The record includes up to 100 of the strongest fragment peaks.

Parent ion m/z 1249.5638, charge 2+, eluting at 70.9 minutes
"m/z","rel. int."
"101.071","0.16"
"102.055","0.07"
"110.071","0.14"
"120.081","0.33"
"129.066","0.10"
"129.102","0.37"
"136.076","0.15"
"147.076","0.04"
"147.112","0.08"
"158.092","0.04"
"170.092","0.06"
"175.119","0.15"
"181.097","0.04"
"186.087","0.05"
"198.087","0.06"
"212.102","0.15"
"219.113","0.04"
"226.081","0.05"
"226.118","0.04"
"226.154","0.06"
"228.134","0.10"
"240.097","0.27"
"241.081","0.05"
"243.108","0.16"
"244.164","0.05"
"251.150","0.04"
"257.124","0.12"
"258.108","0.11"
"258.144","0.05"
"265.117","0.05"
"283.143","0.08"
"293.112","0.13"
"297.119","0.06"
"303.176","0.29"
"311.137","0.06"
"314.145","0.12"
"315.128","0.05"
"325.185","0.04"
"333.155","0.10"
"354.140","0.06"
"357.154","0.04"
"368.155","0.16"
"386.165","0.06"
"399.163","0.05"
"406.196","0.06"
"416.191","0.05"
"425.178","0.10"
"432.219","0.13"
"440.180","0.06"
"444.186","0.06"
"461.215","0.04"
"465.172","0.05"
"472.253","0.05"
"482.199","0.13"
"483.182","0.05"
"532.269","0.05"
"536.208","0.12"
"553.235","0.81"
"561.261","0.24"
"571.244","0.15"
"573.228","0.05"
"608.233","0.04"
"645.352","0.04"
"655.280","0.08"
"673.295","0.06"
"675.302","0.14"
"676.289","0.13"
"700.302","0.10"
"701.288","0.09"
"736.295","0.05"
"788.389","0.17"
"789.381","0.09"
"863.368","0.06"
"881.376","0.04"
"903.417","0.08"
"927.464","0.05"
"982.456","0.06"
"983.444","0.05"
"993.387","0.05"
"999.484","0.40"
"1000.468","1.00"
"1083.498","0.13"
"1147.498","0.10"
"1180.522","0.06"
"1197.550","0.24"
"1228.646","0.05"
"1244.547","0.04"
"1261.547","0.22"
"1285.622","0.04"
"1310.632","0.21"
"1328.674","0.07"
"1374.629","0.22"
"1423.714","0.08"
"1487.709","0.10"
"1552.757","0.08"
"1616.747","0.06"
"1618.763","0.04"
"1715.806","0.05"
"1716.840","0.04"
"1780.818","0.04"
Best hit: EQQNAFYEILNM[+15.9949]PN[+0.9840]LNEEQR as its M+1 isotope 90%
Chemical formula: C106H161N29O39S
Share of listed intensity explained: 69%
Interpreted peaks: 101.071: Imm-Q, 102.055: a1, 120.081: Imm-F, 136.076: Imm-Y, 158.092: y1-NH3, 175.119: y1, 186.087: internal NA, 219.113: internal AF, 228.134: internal LN, 240.097: b2-H2O, 241.081: b2-NH3, 243.108: internal QN, 257.124: internal QQ, 258.108: b2, 265.117: internal YE-CO, 283.143: internal FY-CO, 293.112: internal YE, 303.176: y2, 311.137: internal FY, 314.145: internal QNA, 333.155: internal NAF, 368.155: b3-H2O, 386.165: b3, 406.196: internal YEI, 432.219: y3, 440.180: internal FYE, 461.215: internal QNAF, 482.199: b4-H2O, 483.182: b4-NH3, 553.235: b5-H2O, 561.261: y4, 571.244: b5, 675.302: y5, 700.302: b6-H2O, 701.288: b6-NH3, 788.389: y6, 863.368: b7-H2O, 881.376: b7, 903.417: y7, 982.456: y8-H2O, 983.444: y8-NH3, 993.387: b8-NH3, 1000.468: y8, 1083.498: y9-CH4SO, 1147.498: y9, 1197.550: y10-CH4SO, 1261.547: y10, 1310.632: y11-CH4SO, 1374.629: y11, 1423.714: y12-CH4SO, 1487.709: y12, 1552.757: y13-CH4SO, 1616.747: y13

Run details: The sample material stems from Mus musculus. Conditions of this sample: strain: Fh1fl/fl cell line; material: cells; genotype: wild type (Fh1 floxed); time: 48 hours culture; extract: RIME immunoprecipitation, on-bead tryptic digest. Digested with trypsin. The instrument in this experiment was Q Exactive HF; ions were fragmented by HCD.